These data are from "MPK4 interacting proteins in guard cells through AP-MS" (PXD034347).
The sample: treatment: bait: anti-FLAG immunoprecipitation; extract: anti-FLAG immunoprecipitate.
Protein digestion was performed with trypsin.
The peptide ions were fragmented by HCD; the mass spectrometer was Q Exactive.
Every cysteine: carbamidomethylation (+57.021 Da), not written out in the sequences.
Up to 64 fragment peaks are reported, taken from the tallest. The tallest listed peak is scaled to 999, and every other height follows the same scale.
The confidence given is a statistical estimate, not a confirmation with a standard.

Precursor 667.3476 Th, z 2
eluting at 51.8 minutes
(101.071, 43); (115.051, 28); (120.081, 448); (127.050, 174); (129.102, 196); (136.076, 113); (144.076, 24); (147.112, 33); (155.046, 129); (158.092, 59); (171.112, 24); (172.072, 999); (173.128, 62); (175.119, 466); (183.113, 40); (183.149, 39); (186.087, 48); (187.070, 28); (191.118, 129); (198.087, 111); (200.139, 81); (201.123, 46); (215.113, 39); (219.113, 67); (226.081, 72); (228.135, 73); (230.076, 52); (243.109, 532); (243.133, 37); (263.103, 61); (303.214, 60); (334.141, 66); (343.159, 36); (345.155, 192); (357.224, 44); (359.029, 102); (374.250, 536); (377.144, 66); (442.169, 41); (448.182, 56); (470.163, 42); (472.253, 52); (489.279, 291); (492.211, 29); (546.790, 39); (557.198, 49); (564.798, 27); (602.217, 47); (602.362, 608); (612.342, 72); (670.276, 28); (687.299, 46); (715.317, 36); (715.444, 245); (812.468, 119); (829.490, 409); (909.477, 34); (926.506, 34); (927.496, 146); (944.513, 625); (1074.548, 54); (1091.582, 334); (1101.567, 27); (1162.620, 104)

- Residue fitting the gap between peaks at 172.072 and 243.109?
  For a gap of 71.037, the match is alanine (A), with residue mass 71.037.

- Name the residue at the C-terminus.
  Arginine, i.e. R.

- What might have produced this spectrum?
  * GNAFDNIIDAKR [confident]

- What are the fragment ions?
  immonium F	120.08
a2+	144.08
b2-NH3+	155.05
y1-NH3+	158.09
b2+	172.07
y1+	175.12
NA internal	186.09
DA internal	187.07
AF-CO internal	191.12
AK internal	200.14
a3+	215.11
AF internal	219.11
b3-NH3+	226.08
NI internal	228.14
DN internal	230.08
b3+	243.11
FD internal	263.10
y2+	303.21
AFD internal	334.14
DNI internal	343.16
y3-NH3+	357.22
y3+	374.25
FDN internal	377.14
NAFD internal	448.18
y4-NH3+	472.25
y4+	489.28
b6-NH3+	602.22
y5+	602.36
y6+	715.44
y7-NH3+	812.47
y7+	829.49
y8-H2O+	926.51
y8-NH3+	927.50
y8+	944.51
y9-NH3+	1074.55
y9+	1091.58
y10+	1162.62

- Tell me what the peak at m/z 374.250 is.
  m/z 374.250, ion y3+, the last 3 residues (AKR), charge 1+.

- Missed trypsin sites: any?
  missed=1; after K11.